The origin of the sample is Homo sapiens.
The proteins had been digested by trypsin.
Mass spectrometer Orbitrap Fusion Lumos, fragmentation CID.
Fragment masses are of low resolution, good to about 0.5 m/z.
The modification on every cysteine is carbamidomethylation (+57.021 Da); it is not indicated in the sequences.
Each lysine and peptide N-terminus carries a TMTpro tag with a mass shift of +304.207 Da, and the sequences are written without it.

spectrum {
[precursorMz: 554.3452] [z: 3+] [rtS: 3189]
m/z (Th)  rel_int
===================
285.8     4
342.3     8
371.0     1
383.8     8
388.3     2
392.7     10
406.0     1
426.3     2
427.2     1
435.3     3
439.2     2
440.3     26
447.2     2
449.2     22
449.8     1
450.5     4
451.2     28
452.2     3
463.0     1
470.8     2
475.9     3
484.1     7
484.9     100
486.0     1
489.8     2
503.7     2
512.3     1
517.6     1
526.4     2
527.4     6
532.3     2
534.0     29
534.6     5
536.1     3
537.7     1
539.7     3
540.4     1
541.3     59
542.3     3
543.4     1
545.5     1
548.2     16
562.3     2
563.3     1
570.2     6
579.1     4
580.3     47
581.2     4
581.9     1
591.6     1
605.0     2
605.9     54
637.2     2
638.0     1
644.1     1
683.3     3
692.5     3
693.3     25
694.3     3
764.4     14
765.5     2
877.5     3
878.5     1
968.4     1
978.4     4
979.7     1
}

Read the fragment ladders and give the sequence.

In neutral form, the 3+ precursor at m/z 554.3452 has a mass of 1660.014 Da.

With water plus a proton (19.018) as the starting point, the y ladder from the C-terminus reads:
y1 451.2: +432.2 = K(+304.21)
y2 580.3: +129.1 = E
y3 693.3: +113.0 = L/I
y4 764.4: +71.1 = A
y5 877.5: +113.1 = L/I
y6 978.4: +100.9 = T
Final y -> MH+: 682.6 = a gap (residues unknown)

b series read N-terminus first; origin at a proton (1.007):
b2 570.2: +569.2 = a mass that would fit H + Q, after taking off the terminal +304.21
b3 683.3: +113.1 = L/I

From these steps alone: [569.2]LTLALEK. L = Leu or Ile.

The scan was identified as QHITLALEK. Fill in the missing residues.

569.2 Da is [TMTpro]-QH, whose residues add up to 569.325.
Total: 1660.017 Da calculated, 1660.014 Da from the precursor.

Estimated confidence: high
Marked peaks:
392.7 b4++
440.3 b5-H2O++
449.2 b5++
451.2 y1
452.2 y1 13C
484.9 b6++
489.8 y6++
541.3 b7++
548.2 precursor-H2O+++
562.3 y2-H2O
570.2 b2
580.3 y2
581.2 y2 13C
605.9 b8++
683.3 b3
693.3 y3
694.3 y3 13C
764.4 y4
765.5 y4 13C
877.5 y5
878.5 y5 13C
978.4 y6